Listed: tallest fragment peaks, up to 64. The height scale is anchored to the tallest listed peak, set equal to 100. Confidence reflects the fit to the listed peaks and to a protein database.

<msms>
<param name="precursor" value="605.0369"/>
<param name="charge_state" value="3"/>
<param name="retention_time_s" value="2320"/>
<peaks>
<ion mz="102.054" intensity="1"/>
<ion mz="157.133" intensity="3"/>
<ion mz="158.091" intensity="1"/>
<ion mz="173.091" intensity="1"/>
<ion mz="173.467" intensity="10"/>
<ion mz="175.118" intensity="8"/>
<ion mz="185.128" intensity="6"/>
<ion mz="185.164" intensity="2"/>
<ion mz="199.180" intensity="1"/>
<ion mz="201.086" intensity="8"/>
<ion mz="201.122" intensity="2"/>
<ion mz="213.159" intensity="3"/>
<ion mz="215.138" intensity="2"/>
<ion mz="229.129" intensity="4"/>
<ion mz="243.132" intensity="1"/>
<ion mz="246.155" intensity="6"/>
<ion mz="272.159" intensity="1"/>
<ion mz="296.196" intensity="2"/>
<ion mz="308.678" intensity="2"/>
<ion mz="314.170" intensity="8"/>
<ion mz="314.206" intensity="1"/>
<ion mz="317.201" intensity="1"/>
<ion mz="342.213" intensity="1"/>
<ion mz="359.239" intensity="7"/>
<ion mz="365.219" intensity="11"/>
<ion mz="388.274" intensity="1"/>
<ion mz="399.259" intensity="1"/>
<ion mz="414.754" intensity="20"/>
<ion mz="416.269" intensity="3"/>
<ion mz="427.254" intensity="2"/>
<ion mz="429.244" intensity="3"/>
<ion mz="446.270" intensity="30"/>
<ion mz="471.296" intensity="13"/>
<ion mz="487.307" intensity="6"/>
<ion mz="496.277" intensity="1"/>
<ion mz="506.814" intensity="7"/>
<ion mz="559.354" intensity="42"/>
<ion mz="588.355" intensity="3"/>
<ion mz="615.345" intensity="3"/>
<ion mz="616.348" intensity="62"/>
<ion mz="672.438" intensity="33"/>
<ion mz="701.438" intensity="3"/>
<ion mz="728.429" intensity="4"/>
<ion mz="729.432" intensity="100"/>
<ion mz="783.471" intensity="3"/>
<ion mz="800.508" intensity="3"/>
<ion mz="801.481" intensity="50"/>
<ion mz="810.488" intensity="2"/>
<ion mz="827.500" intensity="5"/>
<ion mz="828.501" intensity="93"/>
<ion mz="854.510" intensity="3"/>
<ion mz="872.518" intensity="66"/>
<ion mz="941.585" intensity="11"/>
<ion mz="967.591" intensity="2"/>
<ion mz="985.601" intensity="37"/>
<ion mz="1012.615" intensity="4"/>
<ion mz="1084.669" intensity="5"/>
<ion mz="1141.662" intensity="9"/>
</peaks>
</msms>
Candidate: (tmt)-SVAELVIAEIISLAR (99%)
Modified residues: a TMT 6/10/11-plex tag on the N-terminus; Calculated mass: 1812.0923 Da; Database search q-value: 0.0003
Assigned peaks:
| m/z | ion |
|---|---|
| 102.054 | imm. E |
| 157.133 | int(IA-CO) |
| 158.091 | y(1)-NH3 |
| 173.091 | int(AE-CO) |
| 175.118 | y(1) |
| 185.128 | int(IA) |
| 185.164 | int(LV-CO) |
| 201.086 | int(AE) |
| 201.122 | int(IS) |
| 213.159 | int(LV) |
| 215.138 | int(EL-CO) |
| 229.129 | y(2)-NH3 |
| 243.132 | int(EL) |
| 246.155 | y(2) |
| 272.159 | int(SLA) |
| 296.196 | int(IIS-H2O) |
| 314.170 | int(AEL) |
| 314.206 | int(IIS) |
| 317.201 | b(1) |
| 342.213 | y(3)-NH3 |
| 359.239 | y(3) |
| 388.274 | a(2) |
| 416.269 | b(2) |
| 427.254 | int(IAEI) |
| 429.244 | y(4)-NH3 |
| 446.270 | y(4) |
| 487.307 | b(3) |
| 559.354 | y(5) |
| 588.355 | a(4) |
| 616.348 | b(4) |
| 672.438 | y(6) |
| 701.438 | a(5) |
| 729.432 | b(5) |
| 783.471 | y(7)-H2O |
| 800.508 | a(6) |
| 801.481 | y(7) |
| 810.488 | b(6)-H2O |
| 828.501 | b(6) |
| 854.510 | y(8)-H2O |
| 872.518 | y(8) |
| 941.585 | b(7) |
| 967.591 | y(9)-H2O |
| 985.601 | y(9) |
| 1012.615 | b(8) |
| 1084.669 | y(10) |
| 1141.662 | b(9) |

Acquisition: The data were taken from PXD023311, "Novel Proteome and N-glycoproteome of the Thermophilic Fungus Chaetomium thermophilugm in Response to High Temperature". Taxon: Thermochaetoides thermophila. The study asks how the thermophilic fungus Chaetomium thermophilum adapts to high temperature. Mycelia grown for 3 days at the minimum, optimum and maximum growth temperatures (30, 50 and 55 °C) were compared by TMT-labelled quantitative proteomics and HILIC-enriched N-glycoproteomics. Sample details: strain: CGMCC 3.17990; material: mycelium; medium: CCM medium; time: 3 days growth; temperature: 30, 50 and 55 °C mixed in one TMT set; fraction: 8. Proteins were subjected to digestion with trypsin. Spectra were acquired by HCD fragmentation; the instrument was Q Exactive Plus.